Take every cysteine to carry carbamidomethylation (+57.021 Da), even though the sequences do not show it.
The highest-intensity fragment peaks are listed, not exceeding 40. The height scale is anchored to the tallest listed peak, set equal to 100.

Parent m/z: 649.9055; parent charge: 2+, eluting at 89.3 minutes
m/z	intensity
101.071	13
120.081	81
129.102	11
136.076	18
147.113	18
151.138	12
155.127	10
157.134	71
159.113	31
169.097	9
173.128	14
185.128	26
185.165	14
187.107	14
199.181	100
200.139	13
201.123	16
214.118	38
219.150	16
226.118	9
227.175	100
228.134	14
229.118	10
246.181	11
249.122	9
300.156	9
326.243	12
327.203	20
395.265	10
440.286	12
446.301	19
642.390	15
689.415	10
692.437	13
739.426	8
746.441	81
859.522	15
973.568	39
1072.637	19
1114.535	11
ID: LLVNIGSGVSIVK (99%)
Modifications: none
Formula: C59H107N15O17
Monoisotopic mass: 1297.7969 Da
Explained intensity: 63%
Taxon: Homo sapiens
Assigned peaks: 147.113 y1, 246.181 y2, 446.301 y4, 689.415 y7, 746.441 y8, 859.522 y9, 973.568 y10, 1072.637 y11, 227.175 b2, 326.243 b3, 440.286 b4, 129.102 y1-H2O, 199.181 a2, 159.113 VS-CO internal, 169.097 VS-H2O internal, 173.128 SI-CO internal, 187.107 VS internal, 200.139 NI-CO internal, 201.123 SI internal, 214.118 VN internal, 228.134 NI internal, 327.203 LVN internal

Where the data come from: The biological source of the sample is Homo sapiens. The sample: material: cultured cells; fraction: HILIC fraction 6. The peptide ions were fragmented by HCD.